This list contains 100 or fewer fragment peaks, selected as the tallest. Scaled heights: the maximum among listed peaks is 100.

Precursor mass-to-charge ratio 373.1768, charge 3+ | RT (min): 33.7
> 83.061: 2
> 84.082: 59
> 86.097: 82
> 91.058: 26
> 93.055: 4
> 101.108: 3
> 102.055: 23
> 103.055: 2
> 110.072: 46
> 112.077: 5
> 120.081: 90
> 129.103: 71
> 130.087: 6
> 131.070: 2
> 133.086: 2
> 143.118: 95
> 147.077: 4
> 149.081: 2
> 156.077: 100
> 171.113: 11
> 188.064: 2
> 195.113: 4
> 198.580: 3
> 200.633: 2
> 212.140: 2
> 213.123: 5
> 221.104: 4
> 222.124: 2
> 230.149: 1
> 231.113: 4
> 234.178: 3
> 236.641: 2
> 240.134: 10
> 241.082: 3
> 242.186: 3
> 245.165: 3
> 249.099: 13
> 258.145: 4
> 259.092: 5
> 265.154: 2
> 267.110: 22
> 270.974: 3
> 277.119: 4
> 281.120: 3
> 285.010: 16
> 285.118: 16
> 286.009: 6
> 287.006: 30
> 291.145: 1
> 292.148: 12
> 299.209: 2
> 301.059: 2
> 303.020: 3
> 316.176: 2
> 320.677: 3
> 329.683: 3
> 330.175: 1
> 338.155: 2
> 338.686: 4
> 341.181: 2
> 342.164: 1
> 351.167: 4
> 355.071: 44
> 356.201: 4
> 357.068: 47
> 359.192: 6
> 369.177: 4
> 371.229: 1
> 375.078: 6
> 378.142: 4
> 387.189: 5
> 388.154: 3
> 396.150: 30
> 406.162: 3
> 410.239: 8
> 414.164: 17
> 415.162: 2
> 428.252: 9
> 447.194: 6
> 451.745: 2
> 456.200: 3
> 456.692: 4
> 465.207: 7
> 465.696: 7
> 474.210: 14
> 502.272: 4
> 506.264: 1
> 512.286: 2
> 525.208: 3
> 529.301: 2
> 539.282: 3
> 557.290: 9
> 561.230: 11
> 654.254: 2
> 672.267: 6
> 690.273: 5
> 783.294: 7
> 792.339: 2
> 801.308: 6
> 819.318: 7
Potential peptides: {"GLKEEFEEH": 0.99}
PTMs: none | Explained intensity: 64% | Bond coverage: 7 of 8 | Neutral mass: 1116.509 Da | Residues the ladder does not order: G1-L2
Fragment ions: 156.08 y1, 143.12 a2, 120.08 F immonium, 86.10 L/I immonium, 84.08 K-NH3 immonium, 110.07 H immonium, 396.15 y3-H2O, 102.06 E immonium, 267.11 y2-H2O, 414.16 y3, 285.12 y2, 474.21 y7^2+, 561.23 y4, 171.11 b2, 240.13 KE-H2O internal, 428.25 b4, 557.29 b5, 410.24 b4-H2O, 465.70 y7-NH3^2+, 819.32 y6, 465.21 y7-H2O^2+, 801.31 y6-H2O, 672.27 y5-H2O, 259.09 EE internal, 387.19 KEE internal, 690.27 y5, 369.18 KEE-H2O internal, 277.12 EF internal, 258.15 KE internal, 281.12 y4^2+, 406.16 EEF internal, 241.08 EE-H2O internal, 539.28 b5-H2O, 242.19 LK internal, 198.58 y3-H2O^2+, 388.15 EEF-H2O internal, 101.11 K immonium, 299.21 b3, 529.30 a5, 230.15 KE-CO internal, 371.23 LKE internal

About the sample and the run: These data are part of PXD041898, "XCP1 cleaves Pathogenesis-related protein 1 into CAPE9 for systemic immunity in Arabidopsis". The biological material was derived from Arabidopsis thaliana. Sample conditions: material: Leaf; genotype: wild type; treatment: salicylic acid. Digestion protease: trypsin. Analysis was carried out on Q Exactive HF.